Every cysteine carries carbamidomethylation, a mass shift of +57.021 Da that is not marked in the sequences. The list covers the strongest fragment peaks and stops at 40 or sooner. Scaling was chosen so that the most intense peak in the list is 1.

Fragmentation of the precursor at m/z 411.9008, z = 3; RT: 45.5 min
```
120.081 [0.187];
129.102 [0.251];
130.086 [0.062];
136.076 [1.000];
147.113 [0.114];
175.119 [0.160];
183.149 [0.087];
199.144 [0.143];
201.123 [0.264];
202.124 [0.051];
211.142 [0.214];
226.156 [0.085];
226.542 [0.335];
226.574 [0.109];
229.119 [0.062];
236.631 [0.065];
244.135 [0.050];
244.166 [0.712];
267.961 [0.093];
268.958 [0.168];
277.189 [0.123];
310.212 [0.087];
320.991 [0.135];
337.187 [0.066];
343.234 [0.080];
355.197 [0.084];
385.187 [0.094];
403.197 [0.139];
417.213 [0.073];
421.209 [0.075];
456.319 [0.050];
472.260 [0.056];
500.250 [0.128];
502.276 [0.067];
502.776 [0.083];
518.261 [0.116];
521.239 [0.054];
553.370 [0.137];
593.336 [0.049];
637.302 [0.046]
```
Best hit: EKYPYPLVPK
Confidence in the match: 0.99
PTMs: none
Chemical formula: C61H92N12O15
Mass error: +0.0 ppm
Backbone bonds with an ion: 7 of 9
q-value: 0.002
Protein: Cysteine--tRNA ligase (cysS, A0ABX5QPI2)
Residues: 330-339
Protein's organism: Fervidobacterium changbaicum
Residues whose order the peaks leave open: E1-Y3
Matched peaks: {"y1+": 147.113, "y2+": 244.166, "y3+": 343.234, "y4+": 456.319, "y5+": 553.370, "y5++": 277.189, "b3+": 421.209, "b4+": 518.261, "y1-H2O+": 129.102, "y1-NH3+": 130.086, "y2-H2O+": 226.156, "b3-H2O+": 403.197, "b4-H2O+": 500.250, "int PL-CO": 183.149, "int PL": 211.142, "int PLV": 310.212, "int YPYP": 521.239, "imm. Y": 136.076}

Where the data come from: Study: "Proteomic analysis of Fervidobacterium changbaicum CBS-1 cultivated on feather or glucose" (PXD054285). Sample organism: Fervidobacterium changbaicum. The sample: strain: CBS-1; genome: CP026721. Proteins were digested with trypsin. Analysis was carried out on Orbitrap Exploris 480.